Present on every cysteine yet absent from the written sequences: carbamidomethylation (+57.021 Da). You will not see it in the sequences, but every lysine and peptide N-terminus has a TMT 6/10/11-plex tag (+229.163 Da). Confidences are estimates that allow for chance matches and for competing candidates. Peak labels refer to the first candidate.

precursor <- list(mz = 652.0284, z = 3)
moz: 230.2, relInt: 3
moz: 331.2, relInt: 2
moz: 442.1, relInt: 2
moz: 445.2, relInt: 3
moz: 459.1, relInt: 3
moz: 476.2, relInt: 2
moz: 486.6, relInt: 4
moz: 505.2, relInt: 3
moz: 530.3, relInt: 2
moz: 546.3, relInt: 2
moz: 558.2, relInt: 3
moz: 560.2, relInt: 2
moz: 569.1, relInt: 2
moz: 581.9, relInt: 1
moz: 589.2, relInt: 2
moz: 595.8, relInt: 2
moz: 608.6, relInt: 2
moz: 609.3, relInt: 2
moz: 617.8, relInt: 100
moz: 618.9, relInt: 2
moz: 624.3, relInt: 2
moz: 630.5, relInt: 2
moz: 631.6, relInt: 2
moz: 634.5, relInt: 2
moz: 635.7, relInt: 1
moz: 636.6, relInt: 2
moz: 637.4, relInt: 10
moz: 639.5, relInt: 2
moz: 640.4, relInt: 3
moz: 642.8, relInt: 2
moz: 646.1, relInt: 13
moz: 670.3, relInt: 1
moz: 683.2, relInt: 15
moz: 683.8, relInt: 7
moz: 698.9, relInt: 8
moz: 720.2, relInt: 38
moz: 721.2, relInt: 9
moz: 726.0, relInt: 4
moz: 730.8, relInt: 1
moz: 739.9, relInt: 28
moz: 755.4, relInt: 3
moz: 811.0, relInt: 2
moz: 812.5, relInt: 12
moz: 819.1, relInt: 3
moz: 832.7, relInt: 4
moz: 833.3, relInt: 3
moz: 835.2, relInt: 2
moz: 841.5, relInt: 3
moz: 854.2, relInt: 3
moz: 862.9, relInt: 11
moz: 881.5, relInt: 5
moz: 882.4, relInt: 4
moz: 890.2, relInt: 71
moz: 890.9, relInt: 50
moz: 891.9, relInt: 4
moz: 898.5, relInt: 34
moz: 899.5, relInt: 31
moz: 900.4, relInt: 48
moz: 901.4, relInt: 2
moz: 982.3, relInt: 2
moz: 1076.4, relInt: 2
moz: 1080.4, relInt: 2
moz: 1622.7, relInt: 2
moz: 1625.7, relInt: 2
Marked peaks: 476.2 y3 | 720.2 y5 | 835.2 y6 | 982.3 y7 | 698.9 y9^2+ | 755.4 y10^2+ | 812.5 y11^2+ | 331.2 b1 | 445.2 b2 | 558.2 b3 | 486.6 b5^2+ | 560.2 b6^2+ | 617.8 b7^2+ | 683.2 b8^2+ | 739.9 b9^2+ | 890.2 b11^2+ | 459.1 y3-NH3 | 881.5 b11-H2O^2+ | 530.3 a3 | 646.1 precursor-H2O^3+ | 721.2 y5 isotope
Best candidate: TNIGKFDMIWDR (99%)
PTMs: only the fixed ones; Error: +4.4 ppm; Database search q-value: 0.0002; Protein match: Thiopurine S-methyltransferase (TPMT, P51580); Location: 141-152; Residues the ladder does not order: G4-K5, W10-D11

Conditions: Material from Homo sapiens was analysed. The sample: material: cultured cells (cell lysate); medium: RPMI with 10% FBS. enzyme=trypsin. Acquisition: CID on Orbitrap Fusion Lumos. Fragments were measured at unit resolution, so match them within 0.5 m/z.